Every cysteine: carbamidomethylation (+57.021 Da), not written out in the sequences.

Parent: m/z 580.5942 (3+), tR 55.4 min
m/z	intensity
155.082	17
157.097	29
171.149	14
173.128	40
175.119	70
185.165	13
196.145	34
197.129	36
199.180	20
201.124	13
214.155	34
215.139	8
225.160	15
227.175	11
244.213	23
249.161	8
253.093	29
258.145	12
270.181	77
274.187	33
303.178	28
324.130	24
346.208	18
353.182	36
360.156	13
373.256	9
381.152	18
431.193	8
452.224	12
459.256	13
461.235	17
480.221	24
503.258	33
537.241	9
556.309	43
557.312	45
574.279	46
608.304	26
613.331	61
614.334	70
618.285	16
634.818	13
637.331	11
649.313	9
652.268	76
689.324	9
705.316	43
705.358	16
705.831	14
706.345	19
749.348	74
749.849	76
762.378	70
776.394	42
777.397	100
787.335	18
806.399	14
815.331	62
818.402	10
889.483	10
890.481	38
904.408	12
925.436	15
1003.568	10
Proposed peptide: DHAGVGDYYGPFDAQK (firm)
Formula: C78H106N20O26 | Calculated monoisotopic mass: 1738.7587 Da | Error: +1.2 ppm | Intensity explained: 27% | Cleavages seen: 12 of 15 | Neutral mass: 1738.761 Da | Order not shown by the fragments: D1-H2, A14-K16
Explained peaks:
* 253.093 = b2
* 258.145 = y2-NH3
* 324.130 = b3
* 346.208 = y3
* 353.182 = y6²⁺
* 360.156 = int(PFD)
* 381.152 = b4
* 431.193 = int(PFDA)
* 452.224 = a5
* 461.235 = y4
* 480.221 = b5
* 537.241 = b6
* 608.304 = y5
* 652.268 = b7
* 705.358 = y6
* 762.378 = y7
* 787.335 = a8
* 815.331 = b8
* 925.436 = y8

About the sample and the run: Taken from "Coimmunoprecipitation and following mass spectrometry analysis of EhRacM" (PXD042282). In terms of species, the sample is from Entamoeba histolytica HM-1:IMSS. Experimental condition: strain: HM-1:IMSS; material: trophozoites; genotype: HA-EhRacM overexpression; treatment: DSP crosslinking; medium: BIS medium; extract: anti-HA co-immunoprecipitation eluate. Protein digestion was performed with trypsin. The data come from Orbitrap Fusion Lumos.